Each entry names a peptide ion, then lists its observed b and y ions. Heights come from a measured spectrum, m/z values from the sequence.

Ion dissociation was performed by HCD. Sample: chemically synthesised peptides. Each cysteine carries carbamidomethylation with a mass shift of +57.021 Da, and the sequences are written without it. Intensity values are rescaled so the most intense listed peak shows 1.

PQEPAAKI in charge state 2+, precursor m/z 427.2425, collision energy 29
132.102 Th, 0.120 y1
226.119 Th, 0.890 b2
260.197 Th, 0.570 y2
331.234 Th, 0.330 y3
355.161 Th, 1.000 b3
499.324 Th, 0.850 y5
523.251 Th, 0.160 b5
594.288 Th, 0.680 b6
628.366 Th, 0.370 y6
756.425 Th, 0.180 y7

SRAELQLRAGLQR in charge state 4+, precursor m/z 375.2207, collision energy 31
158.092 Th, 0.030 b3++
175.119 Th, 0.210 y1
222.614 Th, 0.040 b4++
244.140 Th, 0.170 b2
303.178 Th, 0.120 y2
315.178 Th, 0.190 b3
350.714 Th, 0.100 y6++
407.256 Th, 1.000 y7++
444.220 Th, 0.980 b4
470.948 Th, 0.020 y12+++
471.286 Th, 0.780 y8++
473.283 Th, 0.110 y4
477.778 Th, 0.030 b8++
527.828 Th, 0.140 y9++
541.807 Th, 0.060 b10++
544.320 Th, 0.210 y5
557.304 Th, 0.170 b5

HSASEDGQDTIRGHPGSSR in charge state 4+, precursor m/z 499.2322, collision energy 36
175.119 Th, 0.090 y1
225.098 Th, 0.380 b2
252.132 Th, 1.000 y5++
262.151 Th, 0.030 y2
296.135 Th, 0.070 b3
314.122 Th, 0.020 b6++
342.633 Th, 0.020 b7++
349.183 Th, 0.130 y3
356.528 Th, 0.030 y10+++
383.167 Th, 0.120 b4
406.204 Th, 0.800 y4
427.223 Th, 0.030 y8++
456.564 Th, 0.020 y13+++
483.765 Th, 0.090 y9++
494.906 Th, 0.010 y14+++
503.257 Th, 0.610 y5
512.210 Th, 0.180 b5
534.289 Th, 0.380 y10++
566.931 Th, 0.020 y16+++
591.802 Th, 0.530 y11++
627.237 Th, 0.120 b6
640.316 Th, 0.040 y6
649.292 Th, 0.020 b12++
655.832 Th, 0.100 y12++
677.803 Th, 0.060 b13++
684.342 Th, 0.320 y13++
697.338 Th, 0.080 y7
741.856 Th, 0.260 y14++
746.332 Th, 0.050 b14++
806.377 Th, 0.100 y15++
849.893 Th, 0.180 y16++
927.344 Th, 0.020 b9
1354.598 Th, 0.020 b13